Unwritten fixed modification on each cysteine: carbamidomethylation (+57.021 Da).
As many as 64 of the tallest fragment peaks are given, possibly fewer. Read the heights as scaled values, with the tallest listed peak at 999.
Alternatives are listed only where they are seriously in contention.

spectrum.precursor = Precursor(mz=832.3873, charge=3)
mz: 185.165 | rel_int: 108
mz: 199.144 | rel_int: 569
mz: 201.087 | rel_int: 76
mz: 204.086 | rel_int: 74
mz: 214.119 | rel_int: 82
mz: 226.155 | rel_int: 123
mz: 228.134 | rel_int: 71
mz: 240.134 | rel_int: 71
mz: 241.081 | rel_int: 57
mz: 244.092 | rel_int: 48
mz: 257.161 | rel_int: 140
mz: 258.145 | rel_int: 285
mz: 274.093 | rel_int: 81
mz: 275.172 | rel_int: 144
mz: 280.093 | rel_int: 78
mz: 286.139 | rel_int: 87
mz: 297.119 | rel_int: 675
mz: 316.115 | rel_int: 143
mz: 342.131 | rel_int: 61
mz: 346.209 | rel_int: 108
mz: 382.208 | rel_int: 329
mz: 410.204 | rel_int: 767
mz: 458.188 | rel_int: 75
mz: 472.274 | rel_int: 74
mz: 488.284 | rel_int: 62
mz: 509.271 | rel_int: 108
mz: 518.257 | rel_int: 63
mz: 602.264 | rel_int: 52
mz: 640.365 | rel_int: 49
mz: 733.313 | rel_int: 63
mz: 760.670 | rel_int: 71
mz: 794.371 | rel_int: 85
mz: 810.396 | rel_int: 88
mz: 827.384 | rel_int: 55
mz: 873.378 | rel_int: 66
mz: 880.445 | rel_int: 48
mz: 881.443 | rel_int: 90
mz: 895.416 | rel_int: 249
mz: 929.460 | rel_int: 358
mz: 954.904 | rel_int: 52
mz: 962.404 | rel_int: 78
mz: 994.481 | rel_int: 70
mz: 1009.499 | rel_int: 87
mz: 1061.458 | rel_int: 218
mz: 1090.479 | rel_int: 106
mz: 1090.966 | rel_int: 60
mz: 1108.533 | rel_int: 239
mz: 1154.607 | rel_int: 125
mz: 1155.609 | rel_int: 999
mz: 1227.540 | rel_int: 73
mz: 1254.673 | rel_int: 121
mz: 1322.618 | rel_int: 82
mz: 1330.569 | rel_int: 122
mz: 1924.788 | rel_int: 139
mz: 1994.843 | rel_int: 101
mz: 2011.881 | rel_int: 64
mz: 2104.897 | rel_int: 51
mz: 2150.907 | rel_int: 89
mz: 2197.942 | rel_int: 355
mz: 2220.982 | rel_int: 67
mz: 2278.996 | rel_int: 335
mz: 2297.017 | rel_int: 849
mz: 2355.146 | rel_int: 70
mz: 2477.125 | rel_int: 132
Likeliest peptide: VVVGEHNLSQNDGTEQYVNVQK + a calcium ion in place of two protons (+37.947 Da) (site open), probability 40%
Neutral mass: 2494.140 Da
Fragment annotation:
2297.02 → y(20)
199.14 → b(2)
2197.94 → y(19)
2279.00 → y(20)-H2O
258.15 → y(2)-NH3
1061.46 → b(19)^2
275.17 → y(2)
257.16 → y(2)-H2O
1090.48 → y(19)-H2O^2
1994.84 → y(17)-NH3
286.14 → internal-VGE
2220.98 → b(20)
873.38 → b(16)^2
2011.88 → y(17)
488.28 → y(4)
1090.97 → y(19)-NH3^2
602.26 → y(10)^2
954.90 → b(17)^2
2104.90 → b(19)-NH3

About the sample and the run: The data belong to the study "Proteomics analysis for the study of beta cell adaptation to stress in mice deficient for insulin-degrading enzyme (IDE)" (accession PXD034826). Source species: Mus musculus. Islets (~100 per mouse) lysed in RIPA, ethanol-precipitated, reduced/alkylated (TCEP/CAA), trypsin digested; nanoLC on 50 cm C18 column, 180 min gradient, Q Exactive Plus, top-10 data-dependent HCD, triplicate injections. Conditions of this sample: strain: NOD; material: pancreatic islets. Proteolysis: trypsin. Processing: isotope clusters collapsed and converted to charge 1; other peaks left as measured.